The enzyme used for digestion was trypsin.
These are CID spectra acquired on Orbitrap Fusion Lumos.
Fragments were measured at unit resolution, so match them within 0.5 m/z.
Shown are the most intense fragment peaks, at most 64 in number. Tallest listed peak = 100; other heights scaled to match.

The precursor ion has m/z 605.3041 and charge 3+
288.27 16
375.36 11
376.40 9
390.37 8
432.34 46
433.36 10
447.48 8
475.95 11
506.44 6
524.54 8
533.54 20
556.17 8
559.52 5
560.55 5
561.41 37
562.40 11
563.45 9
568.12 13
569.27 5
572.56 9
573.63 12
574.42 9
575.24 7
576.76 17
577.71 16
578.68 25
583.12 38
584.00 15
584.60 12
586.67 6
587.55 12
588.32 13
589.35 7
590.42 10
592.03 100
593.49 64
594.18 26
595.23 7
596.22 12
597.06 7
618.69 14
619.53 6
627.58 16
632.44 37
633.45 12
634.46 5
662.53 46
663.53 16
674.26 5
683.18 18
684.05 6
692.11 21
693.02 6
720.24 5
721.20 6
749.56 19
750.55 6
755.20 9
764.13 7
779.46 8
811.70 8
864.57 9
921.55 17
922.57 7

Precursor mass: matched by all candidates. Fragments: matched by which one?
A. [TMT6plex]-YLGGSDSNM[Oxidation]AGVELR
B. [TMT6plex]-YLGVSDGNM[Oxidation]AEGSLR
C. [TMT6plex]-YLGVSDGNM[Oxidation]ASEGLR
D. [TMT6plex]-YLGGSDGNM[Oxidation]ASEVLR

B, which is [TMT6plex]-YLGVSDGNM[Oxidation]AEGSLR. Totals of matched b and y ions: 4 for A, 17 for B, 15 for C and 4 for D.

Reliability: 0.99
Ion assignments:
288.27 → y2
375.36 → y3
390.37 → y7^2
432.34 → y4
433.36 → y4 M+1
447.48 → y8^2
475.95 → y9^2
506.44 → b2
533.54 → y10^2
561.41 → y5
562.40 → y5 M+1
576.76 → y11^2
583.12 → b9-H2O^2
592.03 → b9^2
627.58 → b10^2
632.44 → y6
633.45 → y6 M+1
662.53 → b4
663.53 → b4 M+1
692.11 → b11^2
749.56 → b5
750.55 → b5 M+1
764.13 → b13^2
779.46 → y7
864.57 → b6
921.55 → b7
922.57 → b7 M+1